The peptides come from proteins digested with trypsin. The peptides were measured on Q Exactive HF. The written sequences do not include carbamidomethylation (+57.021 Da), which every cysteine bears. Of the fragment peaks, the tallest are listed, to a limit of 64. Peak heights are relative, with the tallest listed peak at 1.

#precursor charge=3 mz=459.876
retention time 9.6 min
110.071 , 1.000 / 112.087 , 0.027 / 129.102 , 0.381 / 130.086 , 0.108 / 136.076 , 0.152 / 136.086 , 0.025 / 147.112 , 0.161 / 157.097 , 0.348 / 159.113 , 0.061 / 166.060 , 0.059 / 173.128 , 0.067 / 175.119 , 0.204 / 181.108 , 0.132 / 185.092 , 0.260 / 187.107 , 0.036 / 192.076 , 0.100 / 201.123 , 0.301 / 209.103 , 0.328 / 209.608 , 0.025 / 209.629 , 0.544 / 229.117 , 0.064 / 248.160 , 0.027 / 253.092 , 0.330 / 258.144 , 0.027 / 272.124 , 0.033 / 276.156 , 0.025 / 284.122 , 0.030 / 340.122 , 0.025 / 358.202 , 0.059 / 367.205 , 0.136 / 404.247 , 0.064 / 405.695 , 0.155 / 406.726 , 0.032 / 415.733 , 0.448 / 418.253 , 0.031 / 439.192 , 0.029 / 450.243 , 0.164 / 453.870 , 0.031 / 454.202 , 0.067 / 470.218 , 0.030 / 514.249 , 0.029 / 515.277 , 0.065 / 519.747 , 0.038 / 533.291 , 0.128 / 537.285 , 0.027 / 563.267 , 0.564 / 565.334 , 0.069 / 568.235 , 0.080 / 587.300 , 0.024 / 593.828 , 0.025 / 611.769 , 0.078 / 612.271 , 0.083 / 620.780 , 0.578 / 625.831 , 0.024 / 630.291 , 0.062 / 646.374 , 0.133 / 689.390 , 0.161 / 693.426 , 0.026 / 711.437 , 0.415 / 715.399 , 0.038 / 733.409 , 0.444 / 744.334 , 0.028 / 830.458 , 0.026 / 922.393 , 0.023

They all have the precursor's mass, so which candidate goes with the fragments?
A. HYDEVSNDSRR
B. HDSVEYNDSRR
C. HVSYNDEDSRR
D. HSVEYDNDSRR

Option B, HDSVEYNDSRR.

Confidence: 99%
Peak labels:
  110.071 imm H
  112.087 imm R-NH3
  136.076 imm Y
  159.113 internal SV-CO
  175.119 y1
  187.107 internal SV
  201.123 internal VE-CO
  209.629 y3²⁺
  229.117 internal VE
  253.092 b2
  340.122 b3
  405.695 y6²⁺
  418.253 y3
  439.192 b4
  453.870 precursor-H2O³⁺
  454.202 precursor-NH3³⁺
  470.218 y7²⁺
  519.747 y8²⁺
  563.267 y9²⁺
  568.235 b5
  611.769 y10-H2O²⁺
  612.271 y10-NH3²⁺
  620.780 y10²⁺
  630.291 y5-NH3
  922.393 y7-NH3